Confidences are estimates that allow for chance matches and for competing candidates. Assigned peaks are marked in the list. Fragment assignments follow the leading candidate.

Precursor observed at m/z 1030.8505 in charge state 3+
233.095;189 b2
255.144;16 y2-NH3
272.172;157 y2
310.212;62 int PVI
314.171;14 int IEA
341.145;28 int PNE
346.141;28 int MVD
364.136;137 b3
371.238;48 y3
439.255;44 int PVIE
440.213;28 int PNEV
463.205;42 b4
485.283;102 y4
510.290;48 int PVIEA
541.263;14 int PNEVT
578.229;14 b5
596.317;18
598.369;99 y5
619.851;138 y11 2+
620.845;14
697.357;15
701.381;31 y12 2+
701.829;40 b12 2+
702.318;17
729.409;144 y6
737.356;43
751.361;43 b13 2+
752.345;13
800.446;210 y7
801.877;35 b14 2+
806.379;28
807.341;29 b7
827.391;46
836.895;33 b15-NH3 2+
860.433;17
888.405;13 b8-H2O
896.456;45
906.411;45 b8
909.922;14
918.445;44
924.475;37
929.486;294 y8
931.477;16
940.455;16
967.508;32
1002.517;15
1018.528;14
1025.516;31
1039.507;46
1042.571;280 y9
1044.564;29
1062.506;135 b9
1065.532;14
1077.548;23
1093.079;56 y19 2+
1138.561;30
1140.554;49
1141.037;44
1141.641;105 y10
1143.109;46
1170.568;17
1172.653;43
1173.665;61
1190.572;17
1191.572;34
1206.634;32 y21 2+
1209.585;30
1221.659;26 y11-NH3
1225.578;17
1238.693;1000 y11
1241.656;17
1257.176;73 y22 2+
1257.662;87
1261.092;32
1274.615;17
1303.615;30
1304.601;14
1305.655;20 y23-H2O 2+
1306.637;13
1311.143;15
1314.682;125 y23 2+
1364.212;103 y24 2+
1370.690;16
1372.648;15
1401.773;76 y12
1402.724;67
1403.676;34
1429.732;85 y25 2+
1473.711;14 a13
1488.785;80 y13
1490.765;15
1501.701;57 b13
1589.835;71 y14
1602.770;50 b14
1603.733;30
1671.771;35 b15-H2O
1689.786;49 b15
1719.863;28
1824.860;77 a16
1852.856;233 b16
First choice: TMMVDTQVRPNEVTSYPVIEAMLNVPR
Est. probability: 0.99
Monoisotopic mass: 3089.5348 Da
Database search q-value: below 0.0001
Protein: Protein-L-isoaspartate O-methyltransferase (Pden_2726, A1B5L6)
Residues: 9-35
Order taken from the database: T1-M2, P10-E12, P26-R27

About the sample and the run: The sample was taken from Paracoccus denitrificans SD1. The digest was prepared with trypsin. Data were collected with HCD fragmentation on Orbitrap Exploris 480.